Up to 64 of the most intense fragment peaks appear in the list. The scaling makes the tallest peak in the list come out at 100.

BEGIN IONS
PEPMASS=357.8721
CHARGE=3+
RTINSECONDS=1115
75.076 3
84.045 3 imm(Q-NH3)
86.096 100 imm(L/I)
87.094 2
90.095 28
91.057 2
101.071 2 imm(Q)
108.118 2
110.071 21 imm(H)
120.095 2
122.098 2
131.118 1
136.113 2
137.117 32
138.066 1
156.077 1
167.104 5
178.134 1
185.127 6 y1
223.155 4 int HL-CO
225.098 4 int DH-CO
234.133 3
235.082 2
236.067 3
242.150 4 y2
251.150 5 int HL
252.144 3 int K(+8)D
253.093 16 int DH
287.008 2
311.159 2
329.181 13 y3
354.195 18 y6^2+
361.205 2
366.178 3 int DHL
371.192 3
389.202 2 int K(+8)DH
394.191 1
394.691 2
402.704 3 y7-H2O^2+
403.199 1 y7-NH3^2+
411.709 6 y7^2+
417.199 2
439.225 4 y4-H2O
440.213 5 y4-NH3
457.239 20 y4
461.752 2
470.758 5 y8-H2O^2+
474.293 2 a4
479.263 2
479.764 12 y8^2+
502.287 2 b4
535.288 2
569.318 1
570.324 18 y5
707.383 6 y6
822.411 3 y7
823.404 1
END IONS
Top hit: IK(+8)DHLQSGR(+10) (prob. 0.99)
Chemical formula: C32[13C]12H76N10[15N]6O14 | Theoretical neutral mass: 1070.5952 Da | Error: -0.6 ppm | Share of listed intensity explained: 72% | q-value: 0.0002 | Observed mass: 1070.594 Da | Residues the ladder does not order: none

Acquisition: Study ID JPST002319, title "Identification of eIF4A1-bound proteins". Sample species: Homo sapiens. Sample details: strain: HEK293; material: cells; extract: streptavidin pulldown; silac mix: light naive cells vs heavy SBP-tagged eIF4A1-expressing cells. The enzyme used for digestion was trypsin. MS used: Q Exactive.